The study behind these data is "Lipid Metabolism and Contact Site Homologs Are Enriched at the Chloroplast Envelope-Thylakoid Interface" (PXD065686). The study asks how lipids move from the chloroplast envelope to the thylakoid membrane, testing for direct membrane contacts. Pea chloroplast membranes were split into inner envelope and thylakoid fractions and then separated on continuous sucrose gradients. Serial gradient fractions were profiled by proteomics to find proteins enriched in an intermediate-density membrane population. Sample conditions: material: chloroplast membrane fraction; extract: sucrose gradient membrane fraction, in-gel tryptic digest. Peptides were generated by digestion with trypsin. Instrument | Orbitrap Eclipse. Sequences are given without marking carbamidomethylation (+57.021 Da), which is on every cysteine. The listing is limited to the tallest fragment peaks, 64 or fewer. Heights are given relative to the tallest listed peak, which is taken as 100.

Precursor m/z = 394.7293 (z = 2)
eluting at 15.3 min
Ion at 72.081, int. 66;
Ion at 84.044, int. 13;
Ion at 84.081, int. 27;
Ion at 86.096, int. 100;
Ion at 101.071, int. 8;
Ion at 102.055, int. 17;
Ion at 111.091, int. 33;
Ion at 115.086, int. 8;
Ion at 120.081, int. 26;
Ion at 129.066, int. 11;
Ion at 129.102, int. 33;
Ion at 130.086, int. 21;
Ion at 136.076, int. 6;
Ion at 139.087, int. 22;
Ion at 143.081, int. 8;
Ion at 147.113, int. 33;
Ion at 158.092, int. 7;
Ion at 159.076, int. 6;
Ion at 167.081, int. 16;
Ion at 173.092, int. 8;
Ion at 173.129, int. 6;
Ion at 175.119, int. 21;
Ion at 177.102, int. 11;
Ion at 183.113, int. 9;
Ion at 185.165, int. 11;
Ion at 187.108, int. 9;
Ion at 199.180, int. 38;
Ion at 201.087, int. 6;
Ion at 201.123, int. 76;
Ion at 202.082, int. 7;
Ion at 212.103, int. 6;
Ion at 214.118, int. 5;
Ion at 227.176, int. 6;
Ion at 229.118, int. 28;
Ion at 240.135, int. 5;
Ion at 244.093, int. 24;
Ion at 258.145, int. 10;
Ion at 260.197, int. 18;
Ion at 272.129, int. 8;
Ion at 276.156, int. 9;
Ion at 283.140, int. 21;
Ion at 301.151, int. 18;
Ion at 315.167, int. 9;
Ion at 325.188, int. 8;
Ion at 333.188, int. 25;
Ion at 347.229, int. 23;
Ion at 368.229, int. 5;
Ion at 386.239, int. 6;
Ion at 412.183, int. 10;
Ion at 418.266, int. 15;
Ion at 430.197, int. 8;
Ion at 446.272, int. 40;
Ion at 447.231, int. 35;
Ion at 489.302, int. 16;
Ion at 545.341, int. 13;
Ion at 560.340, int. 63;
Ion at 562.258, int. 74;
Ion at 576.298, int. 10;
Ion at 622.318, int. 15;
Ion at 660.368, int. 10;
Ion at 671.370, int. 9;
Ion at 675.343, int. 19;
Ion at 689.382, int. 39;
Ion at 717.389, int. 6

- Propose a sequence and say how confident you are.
  VEAAASIK [99%]

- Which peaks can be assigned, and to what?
  86.096 is L/I immonium, 201.123 is a2, 72.081 is V immonium, 560.340 is y6, 689.382 is y7, 129.102 is y1-H2O, 147.113 is y1, 229.118 is b2, 84.081 is K-NH3 immonium, 347.229 is y3, 130.086 is y1-NH3, 301.151 is int(AAAS), 260.197 is y2, 102.055 is E immonium, 489.302 is y5, 418.266 is y4, 84.044 is E-H2O immonium, 671.370 is y7-H2O, 214.118 is int(AAA)

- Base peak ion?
  The signal at m/z 86.096 is annotated L/I immonium: the immonium ion of leucine or isoleucine.

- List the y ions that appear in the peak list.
  y1, y2, y3, y4, y5, y6 and y7.

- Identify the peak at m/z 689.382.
  For m/z 689.382, the assignment is y7: the last 7 residues (EAAASIK), charge 1+.

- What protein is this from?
  Plastid-lipid-associated protein 12 (KIW84_066462, A0A9D5A8M4, Pisum sativum), residues 151 to 158.